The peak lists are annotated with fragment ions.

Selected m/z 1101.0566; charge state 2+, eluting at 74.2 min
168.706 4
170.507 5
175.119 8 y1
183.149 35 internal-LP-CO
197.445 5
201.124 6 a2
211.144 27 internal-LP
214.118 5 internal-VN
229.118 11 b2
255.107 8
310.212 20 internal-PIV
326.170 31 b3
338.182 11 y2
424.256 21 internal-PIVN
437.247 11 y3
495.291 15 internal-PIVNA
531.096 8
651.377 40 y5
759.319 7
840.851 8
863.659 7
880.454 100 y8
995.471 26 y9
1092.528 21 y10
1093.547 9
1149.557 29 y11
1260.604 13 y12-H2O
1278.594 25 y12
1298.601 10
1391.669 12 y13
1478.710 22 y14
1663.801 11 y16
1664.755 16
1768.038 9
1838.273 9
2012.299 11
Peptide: DLPIVNASIEGPN(+0.98)GGDTIVYR
Conf.: 0.99
Next best: nothing close
Chemical formula: C96H153N25O34
Error: -1.1 ppm
Bonds covered: 14 of 20
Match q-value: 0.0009
Protein's organism: Madurella mycetomatis
Stretches of unproven order: D1-L2, I4-V5, N6-A7, G14-D16, T17-I18

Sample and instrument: The sample comes from Madurella mycetomatis. Recorded for this sample: strain: MM55; material: mycelia; treatment: iron limitation; time: 7 days; medium: iron-deplete yeast nitrogen base with glucose and glutamine, pH 6.5; extract: SDS lysate, FASP tryptic digest. Digestion: trypsin. Spectra were acquired by HCD fragmentation; the instrument was Q Exactive.